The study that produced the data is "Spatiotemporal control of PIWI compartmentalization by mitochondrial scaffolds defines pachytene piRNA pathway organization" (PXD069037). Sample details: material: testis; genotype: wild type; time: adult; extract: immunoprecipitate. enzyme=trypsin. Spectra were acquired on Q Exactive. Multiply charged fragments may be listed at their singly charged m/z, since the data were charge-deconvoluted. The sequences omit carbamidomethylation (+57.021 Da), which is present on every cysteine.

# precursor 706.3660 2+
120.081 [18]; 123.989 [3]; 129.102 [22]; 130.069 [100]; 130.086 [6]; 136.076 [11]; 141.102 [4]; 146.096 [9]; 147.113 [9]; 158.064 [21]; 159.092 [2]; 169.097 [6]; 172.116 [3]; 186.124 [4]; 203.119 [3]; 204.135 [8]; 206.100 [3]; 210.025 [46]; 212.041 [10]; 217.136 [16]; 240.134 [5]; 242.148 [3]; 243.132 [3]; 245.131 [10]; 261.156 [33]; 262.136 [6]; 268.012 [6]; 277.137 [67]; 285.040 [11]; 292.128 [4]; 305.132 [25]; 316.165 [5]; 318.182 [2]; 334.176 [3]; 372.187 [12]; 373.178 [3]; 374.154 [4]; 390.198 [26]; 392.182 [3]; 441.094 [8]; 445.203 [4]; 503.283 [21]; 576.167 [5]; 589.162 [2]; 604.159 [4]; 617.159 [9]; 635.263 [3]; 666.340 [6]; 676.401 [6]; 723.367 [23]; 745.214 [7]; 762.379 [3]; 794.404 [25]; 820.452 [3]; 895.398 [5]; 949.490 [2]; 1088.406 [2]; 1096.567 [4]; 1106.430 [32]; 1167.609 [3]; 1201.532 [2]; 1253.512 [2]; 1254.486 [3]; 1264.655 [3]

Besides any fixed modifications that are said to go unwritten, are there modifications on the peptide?
None.

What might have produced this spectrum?
FPAFELGFLQKD, 99%

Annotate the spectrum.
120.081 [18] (immonium F); 123.989 [3] (none); 129.102 [22] (none); 130.069 [100] (none); 130.086 [6] (none); 136.076 [11] (none); 141.102 [4] (none); 146.096 [9] (none); 147.113 [9] (none); 158.064 [21] (none); 159.092 [2] (none); 169.097 [6] (none); 172.116 [3] (none); 186.124 [4] (none); 203.119 [3] (none); 204.135 [8] (none); 206.100 [3] (none); 210.025 [46] (none); 212.041 [10] (none); 217.136 [16] (a2+); 240.134 [5] (none); 242.148 [3] (none); 243.132 [3] (none); 245.131 [10] (b2+); 261.156 [33] (none); 262.136 [6] (y2+); 268.012 [6] (none); 277.137 [67] (none); 285.040 [11] (none); 292.128 [4] (none); 305.132 [25] (none); 316.165 [5] (b3+); 318.182 [2] (none); 334.176 [3] (none); 372.187 [12] (y3-H2O+); 373.178 [3] (y3-NH3+); 374.154 [4] (none); 390.198 [26] (y3+); 392.182 [3] (none); 441.094 [8] (none); 445.203 [4] (none); 503.283 [21] (y4+); 576.167 [5] (none); 589.162 [2] (none); 604.159 [4] (none); 617.159 [9] (none); 635.263 [3] (none); 666.340 [6] (none); 676.401 [6] (none); 723.367 [23] (none); 745.214 [7] (none); 762.379 [3] (b7+); 794.404 [25] (none); 820.452 [3] (y7+); 895.398 [5] (none); 949.490 [2] (y8+); 1088.406 [2] (none); 1096.567 [4] (y9+); 1106.430 [32] (none); 1167.609 [3] (y10+); 1201.532 [2] (none); 1253.512 [2] (none); 1254.486 [3] (none); 1264.655 [3] (y11+)

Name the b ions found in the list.
b2, b3 and b7.

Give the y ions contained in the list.
y2, y3, y4, y7, y8, y9, y10 and y11.